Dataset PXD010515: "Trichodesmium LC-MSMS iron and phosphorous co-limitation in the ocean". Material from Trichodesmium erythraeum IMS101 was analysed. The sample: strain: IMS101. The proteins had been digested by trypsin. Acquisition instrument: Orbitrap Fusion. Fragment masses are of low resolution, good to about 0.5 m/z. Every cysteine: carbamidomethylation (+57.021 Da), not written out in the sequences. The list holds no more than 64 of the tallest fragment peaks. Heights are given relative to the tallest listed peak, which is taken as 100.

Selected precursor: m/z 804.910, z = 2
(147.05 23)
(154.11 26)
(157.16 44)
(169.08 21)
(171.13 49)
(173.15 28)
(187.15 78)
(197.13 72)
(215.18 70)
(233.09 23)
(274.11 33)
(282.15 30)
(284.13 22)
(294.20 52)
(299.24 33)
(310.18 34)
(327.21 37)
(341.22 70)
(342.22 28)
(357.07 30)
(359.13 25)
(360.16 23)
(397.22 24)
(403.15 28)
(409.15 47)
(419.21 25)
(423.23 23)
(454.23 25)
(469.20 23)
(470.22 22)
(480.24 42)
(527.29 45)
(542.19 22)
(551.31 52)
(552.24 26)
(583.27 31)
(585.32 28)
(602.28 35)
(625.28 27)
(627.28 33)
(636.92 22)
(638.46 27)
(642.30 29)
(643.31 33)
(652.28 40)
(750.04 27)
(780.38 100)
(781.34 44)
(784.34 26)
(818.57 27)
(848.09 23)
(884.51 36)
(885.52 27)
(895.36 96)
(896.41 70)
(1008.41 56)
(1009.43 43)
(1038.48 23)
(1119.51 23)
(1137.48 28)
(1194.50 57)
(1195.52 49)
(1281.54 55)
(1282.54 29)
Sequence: ITLSGELDGATAADFK
Confidence: confident, 99%
Modified residues: none
Formula: C70H113N17O26
Calculated monoisotopic mass: 1607.8043 Da
Share of listed intensity explained: 53%
Cleavages seen: 13 of 15
From protein: Anti-sigma factor antagonist (Tery_5015, Q10UZ7)
Precursor neutral mass: 1607.805 Da
Annotated peaks: 780.38: y8 | 895.36: y9 | 187.15: a2 | 197.13: b2-H2O | 215.18: b2 | 896.41: y9+i | 1194.50: y12 | 1008.41: y10 | 1281.54: y13 | 551.31: y5 | 294.20: y2 | 1195.52: y12+i | 409.15: y3 | 781.34: y8+i | 1009.43: y10+i | 480.24: y4 | 652.28: y6 | 310.18: b3-H2O | 583.27: b6-H2O | 1282.54: y13+i | 1137.48: y11 | 552.24: y5+i | 454.23: b5-H2O | 397.22: b4-H2O | 147.05: y1 | 1119.51: y11-H2O